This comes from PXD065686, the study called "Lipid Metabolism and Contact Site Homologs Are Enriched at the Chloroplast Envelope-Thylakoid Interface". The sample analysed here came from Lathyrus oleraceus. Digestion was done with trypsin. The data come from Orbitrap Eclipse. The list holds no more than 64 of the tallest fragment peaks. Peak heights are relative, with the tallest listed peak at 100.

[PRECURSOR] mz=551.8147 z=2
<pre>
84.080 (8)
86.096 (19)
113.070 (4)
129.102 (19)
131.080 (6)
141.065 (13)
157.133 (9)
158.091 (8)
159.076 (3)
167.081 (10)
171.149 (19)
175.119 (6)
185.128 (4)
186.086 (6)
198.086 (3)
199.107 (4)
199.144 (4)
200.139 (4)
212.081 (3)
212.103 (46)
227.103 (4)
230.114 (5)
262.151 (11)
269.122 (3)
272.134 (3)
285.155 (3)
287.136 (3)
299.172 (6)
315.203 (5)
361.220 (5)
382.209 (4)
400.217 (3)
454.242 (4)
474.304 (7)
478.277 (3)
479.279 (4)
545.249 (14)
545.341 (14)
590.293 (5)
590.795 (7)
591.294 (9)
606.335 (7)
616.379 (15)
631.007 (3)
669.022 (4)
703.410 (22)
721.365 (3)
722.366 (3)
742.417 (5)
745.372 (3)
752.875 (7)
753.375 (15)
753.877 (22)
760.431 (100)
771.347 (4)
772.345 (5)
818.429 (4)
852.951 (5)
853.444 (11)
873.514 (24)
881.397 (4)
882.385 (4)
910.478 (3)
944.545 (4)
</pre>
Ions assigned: 175.119 -> y1+, 262.151 -> y2+, 361.220 -> y3+, 474.304 -> y4+, 545.341 -> y5+, 616.379 -> y6+, 703.410 -> y7+, 760.431 -> y8+, 873.514 -> y9+, 944.545 -> y10+, 159.076 -> b2+, 230.114 -> b3+, 400.217 -> b5+, 742.417 -> b9+, 158.091 -> y1-NH3+, 141.065 -> b2-H2O+, 212.103 -> b3-H2O+, 382.209 -> b5-H2O+, 131.080 -> a2+, 157.133 -> internal AL-CO, 185.128 -> internal AL, 287.136 -> internal GSAA, 86.096 -> immonium L/I
Match: GTALGSAALVSR (prob. 0.99)
Modified residues: none; Monoisotopic mass: 1101.6142 Da; Error: +0.6 ppm; Intensity explained: 56%; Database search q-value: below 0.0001; From protein: Homogentisate phytyltransferase 2 (KIW84_062457, A0A9D4W552); Location: 108-119
Looks chimeric with: RDIC[Carbamidomethyl]PEC[Carbamidomethyl]DGAGFVR/3 at m/z 551.25, with 272.134 -> b2+, 478.277 -> y4+, 545.249 -> b4+, 606.335 -> y6+, 721.365 -> y7+, 771.347 -> b6+, 881.397 -> y8+